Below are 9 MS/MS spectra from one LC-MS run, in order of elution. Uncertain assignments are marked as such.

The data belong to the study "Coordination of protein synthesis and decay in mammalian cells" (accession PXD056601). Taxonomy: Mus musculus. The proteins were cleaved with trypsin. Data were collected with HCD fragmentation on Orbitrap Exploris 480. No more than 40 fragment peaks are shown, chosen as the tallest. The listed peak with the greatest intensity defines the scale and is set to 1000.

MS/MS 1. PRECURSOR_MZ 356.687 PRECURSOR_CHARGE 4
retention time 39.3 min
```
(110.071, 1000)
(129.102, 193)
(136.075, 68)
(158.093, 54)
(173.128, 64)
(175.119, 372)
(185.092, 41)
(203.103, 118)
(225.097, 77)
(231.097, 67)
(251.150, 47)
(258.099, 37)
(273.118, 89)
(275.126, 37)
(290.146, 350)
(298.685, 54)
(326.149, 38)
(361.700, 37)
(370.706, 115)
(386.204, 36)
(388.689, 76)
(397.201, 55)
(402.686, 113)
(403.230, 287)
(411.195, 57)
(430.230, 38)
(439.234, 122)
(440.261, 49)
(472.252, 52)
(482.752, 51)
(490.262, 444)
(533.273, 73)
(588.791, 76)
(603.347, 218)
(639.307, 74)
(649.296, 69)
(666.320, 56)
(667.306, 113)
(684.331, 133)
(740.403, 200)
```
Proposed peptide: KTETSHHLSLDR, probability 99%
Backbone bonds with an ion: 9 of 11
From protein: Arf-GAP with SH3 domain, ANK repeat and PH domain-containing protein 1 (Asap1, Q9QWY8)
Residues: 920-931
Organism: Mus musculus
Peaks accounted for: 175.12 (y1), 290.15 (y2), 403.23 (y3), 490.26 (y4), 603.35 (y5), 740.40 (y6), 370.71 (y6(2+)), 439.23 (y7(2+)), 482.75 (y8(2+)), 533.27 (y9(2+)), 684.33 (b6), 411.20 (b7(2+)), 158.09 (y1-NH3), 273.12 (y2-NH3), 386.20 (y3-NH3), 472.25 (y4-H2O), 361.70 (y6-H2O(2+)), 430.23 (y7-H2O(2+)), 588.79 (y10-H2O(2+)), 639.31 (y11-H2O(2+)), 666.32 (b6-H2O), 667.31 (b6-NH3), 402.69 (b7-NH3(2+)), 203.10 (int. TE-CO), 225.10 (int. SH), 231.10 (int. TE), 251.15 (int. HL), 275.13 (int. HH), 110.07 (H immonium)

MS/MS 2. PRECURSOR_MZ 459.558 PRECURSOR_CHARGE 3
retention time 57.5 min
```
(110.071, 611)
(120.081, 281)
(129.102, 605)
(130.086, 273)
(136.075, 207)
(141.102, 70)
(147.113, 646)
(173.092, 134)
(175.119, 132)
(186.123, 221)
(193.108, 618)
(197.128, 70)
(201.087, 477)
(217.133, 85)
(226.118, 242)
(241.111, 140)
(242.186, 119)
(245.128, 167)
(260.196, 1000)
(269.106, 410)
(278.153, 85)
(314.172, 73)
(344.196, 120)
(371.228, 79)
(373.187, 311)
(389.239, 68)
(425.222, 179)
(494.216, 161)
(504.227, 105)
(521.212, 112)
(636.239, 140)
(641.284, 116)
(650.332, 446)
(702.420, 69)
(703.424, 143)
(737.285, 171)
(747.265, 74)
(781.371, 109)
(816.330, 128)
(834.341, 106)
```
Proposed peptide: KAPFVPTDEC(cam)GR, probability 90%
Backbone bonds with an ion: 5 of 11
Peaks accounted for: 175.12 (y1), 521.21 (y4), 636.24 (y5), 737.29 (y6), 834.34 (y7), 816.33 (y7-H2O), 120.08 (F immonium)
Probable co-eluting peptide: HMPQFMK (2+, m/z 459.72): 147.11 (y1), 269.11 (b2), 278.15 (y2), 425.22 (y3), 494.22 (b4), 641.28 (b5), 650.33 (y5), 781.37 (y6)

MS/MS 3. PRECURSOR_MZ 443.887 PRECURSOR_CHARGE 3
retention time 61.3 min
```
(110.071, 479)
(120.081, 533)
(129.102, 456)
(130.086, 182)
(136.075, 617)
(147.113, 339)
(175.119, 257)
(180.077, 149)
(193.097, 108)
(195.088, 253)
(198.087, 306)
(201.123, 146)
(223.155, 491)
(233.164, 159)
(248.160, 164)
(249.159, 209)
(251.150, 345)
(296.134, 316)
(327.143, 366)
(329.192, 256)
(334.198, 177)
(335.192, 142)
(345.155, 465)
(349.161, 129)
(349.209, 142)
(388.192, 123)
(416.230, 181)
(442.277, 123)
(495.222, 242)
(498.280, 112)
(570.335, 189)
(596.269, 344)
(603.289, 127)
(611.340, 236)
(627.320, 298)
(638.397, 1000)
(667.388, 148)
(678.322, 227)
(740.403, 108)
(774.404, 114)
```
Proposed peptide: GHTPLDLTC(cam)STK, probability 99%
Backbone bonds with an ion: 7 of 11
From protein: Nuclear factor NF-kappa-B p100 subunit (Nfkb2, Q9WTK5)
Residues: 730-741
Organism: Mus musculus
Peaks accounted for: 147.11 (y1), 248.16 (y2), 335.19 (y3), 495.22 (y4), 596.27 (y5), 195.09 (b2), 296.13 (b3), 129.10 (y1-H2O), 130.09 (y1-NH3), 603.29 (b6-H2O), 110.07 (H immonium)

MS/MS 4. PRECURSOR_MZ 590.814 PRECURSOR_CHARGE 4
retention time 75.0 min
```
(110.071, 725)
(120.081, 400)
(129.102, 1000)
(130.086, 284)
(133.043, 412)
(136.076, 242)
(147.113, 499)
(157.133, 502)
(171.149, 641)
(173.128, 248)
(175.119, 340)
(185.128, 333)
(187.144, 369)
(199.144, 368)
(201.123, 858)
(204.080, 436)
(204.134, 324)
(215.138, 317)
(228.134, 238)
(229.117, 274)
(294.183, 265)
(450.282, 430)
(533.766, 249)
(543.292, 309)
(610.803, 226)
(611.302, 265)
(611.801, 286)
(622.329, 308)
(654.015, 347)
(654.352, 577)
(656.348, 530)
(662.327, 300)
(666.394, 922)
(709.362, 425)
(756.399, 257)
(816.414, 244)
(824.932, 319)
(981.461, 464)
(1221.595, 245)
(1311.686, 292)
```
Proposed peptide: IATDPTIHTVPEGRPVNVC(cam)VGK, probability 90%
Backbone bonds with an ion: 8 of 21
From protein: Alpha-1,2-mannosyltransferase ALG9 (Alg9, Q8VDI9)
Residues: 449-470
Organism: Mus musculus
Peaks accounted for: 147.11 (y1), 204.13 (y2), 543.29 (y10(2+)), 1311.69 (y12), 656.35 (y12(2+)), 756.40 (y14(2+)), 824.93 (y15(2+)), 654.02 (y18(3+)), 185.13 (b2), 129.10 (y1-H2O), 130.09 (y1-NH3), 816.41 (y15-NH3(2+)), 157.13 (a2), 110.07 (H immonium), 133.04 (C(cam) immonium), 654.35 (y18(3+) M+1)

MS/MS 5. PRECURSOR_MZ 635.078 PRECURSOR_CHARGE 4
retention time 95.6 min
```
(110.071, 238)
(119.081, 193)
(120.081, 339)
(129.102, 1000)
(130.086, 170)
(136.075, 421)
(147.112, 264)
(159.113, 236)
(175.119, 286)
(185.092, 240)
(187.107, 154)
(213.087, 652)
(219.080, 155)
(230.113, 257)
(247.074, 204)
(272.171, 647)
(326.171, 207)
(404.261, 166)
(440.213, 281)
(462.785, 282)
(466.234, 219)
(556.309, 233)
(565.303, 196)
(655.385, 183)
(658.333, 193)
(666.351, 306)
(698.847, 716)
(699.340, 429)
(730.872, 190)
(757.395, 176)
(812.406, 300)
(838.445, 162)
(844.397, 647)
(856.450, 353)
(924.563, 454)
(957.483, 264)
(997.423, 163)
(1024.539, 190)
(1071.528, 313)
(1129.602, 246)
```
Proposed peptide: VKGGVDVSGGVSVPDINLGEGHMSVK, probability 90%
Backbone bonds with an ion: 8 of 25
From protein: AHNAK nucleoprotein (Ahnak, E9Q616)
Residues: 5339-5364
Organism: Mus musculus
Peaks accounted for: 147.11 (y1), 658.33 (y6), 844.40 (y8), 957.48 (y9), 1071.53 (y10), 698.85 (y13(2+)), 466.23 (y13(3+)), 556.31 (b6), 856.45 (b10), 129.10 (y1-H2O), 130.09 (y1-NH3), 838.45 (b10-H2O), 1024.54 (b12-H2O), 326.17 (int. PDI), 440.21 (int. PDIN), 110.07 (H immonium)

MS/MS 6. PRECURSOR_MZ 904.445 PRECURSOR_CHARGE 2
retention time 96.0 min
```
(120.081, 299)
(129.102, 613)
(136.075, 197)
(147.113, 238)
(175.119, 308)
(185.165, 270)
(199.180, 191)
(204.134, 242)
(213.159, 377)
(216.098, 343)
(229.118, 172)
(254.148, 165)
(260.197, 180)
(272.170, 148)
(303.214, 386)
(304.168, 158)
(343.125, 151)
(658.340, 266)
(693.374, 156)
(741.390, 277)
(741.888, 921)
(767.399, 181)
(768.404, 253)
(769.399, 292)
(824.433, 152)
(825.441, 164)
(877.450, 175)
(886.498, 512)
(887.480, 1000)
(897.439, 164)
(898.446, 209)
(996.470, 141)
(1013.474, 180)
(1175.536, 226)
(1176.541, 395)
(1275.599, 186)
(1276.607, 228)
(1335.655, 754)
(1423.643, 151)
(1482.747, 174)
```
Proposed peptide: KFLQEFYYENELGK, probability 60%; else anything else, probability 40%
Peaks accounted for: 147.11 (y1), 204.13 (y2), 129.10 (y1-H2O), 120.08 (F immonium), 136.08 (Y immonium)

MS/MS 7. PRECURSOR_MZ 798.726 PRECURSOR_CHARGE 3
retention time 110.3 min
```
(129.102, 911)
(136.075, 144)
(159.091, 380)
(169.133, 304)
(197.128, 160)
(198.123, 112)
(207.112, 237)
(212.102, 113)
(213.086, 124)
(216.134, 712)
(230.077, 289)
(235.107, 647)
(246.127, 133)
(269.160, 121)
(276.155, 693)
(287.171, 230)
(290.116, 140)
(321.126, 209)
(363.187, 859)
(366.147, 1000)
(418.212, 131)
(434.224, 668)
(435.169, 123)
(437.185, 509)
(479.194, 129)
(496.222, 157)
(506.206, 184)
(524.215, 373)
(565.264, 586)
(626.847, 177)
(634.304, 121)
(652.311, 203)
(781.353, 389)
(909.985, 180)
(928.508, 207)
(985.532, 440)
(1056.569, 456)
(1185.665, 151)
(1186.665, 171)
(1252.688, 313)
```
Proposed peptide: DNVC(cam)SPGGATIHALHVLESGGFR, probability 60%; else anything else, probability 40%
Peaks accounted for: 652.31 (y6), 909.99 (y18(2+)), 230.08 (b2), 634.30 (y6-H2O)

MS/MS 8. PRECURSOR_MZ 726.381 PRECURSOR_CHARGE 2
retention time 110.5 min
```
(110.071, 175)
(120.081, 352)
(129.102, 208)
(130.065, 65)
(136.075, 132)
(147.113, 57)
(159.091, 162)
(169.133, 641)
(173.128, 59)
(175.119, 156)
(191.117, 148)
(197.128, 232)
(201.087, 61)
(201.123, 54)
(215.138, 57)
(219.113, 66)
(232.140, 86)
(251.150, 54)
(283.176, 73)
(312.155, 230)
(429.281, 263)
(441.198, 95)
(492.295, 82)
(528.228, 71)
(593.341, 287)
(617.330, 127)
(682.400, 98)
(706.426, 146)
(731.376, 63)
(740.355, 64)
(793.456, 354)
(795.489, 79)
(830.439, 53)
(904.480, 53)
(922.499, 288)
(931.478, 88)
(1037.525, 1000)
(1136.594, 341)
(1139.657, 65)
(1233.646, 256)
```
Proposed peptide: FAPVDESITFIGR, probability 99%
Backbone bonds with an ion: 10 of 12
From protein: WASH complex subunit 5 (Washc5, Q8C2E7)
Residues: 811-823
Organism: Mus musculus
Peaks accounted for: 175.12 (y1), 232.14 (y2), 492.30 (y4), 593.34 (y5), 706.43 (y6), 793.46 (y7), 922.50 (y8), 1037.53 (y9), 1136.59 (y10), 1233.65 (y11), 617.33 (y11(2+)), 219.11 (b2), 904.48 (y8-H2O), 191.12 (a2), 169.13 (int. PV-CO), 173.13 (int. SI-CO), 197.13 (int. PV), 201.12 (int. SI), 215.14 (int. IT), 312.16 (int. PVD), 441.20 (int. PVDE), 528.23 (int. PVDES), 120.08 (F immonium)

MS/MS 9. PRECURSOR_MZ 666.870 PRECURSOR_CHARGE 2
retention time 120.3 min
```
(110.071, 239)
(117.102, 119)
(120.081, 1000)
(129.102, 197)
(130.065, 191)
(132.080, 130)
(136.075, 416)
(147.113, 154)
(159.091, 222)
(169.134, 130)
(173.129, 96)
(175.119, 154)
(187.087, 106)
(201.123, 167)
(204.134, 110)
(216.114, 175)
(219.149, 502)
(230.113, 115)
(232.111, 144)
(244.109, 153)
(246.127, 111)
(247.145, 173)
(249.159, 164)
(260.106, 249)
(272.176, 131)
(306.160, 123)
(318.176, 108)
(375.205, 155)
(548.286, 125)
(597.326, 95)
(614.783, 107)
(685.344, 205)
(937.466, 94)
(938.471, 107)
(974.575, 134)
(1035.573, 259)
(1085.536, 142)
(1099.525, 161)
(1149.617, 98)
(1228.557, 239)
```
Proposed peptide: VC(cam)VSLLGTWIGK, probability 90%
Backbone bonds with an ion: 4 of 11
From protein: (E3-independent) E2 ubiquitin-conjugating enzyme UBE2O (Ube2o, Q6ZPJ3)
Residues: 1036-1047
Organism: Mus musculus
Peaks accounted for: 147.11 (y1), 204.13 (y2), 974.58 (y9), 260.11 (b2), 129.10 (y1-H2O), 232.11 (a2), 159.09 (W immonium)
Probable co-eluting peptide: GWTQWIEGDELHLEMR (3+, m/z 667.32): 175.12 (y1), 244.11 (b2), 306.16 (y2), 548.29 (y4), 685.34 (y5), 1099.53 (y9), 1228.56 (y10)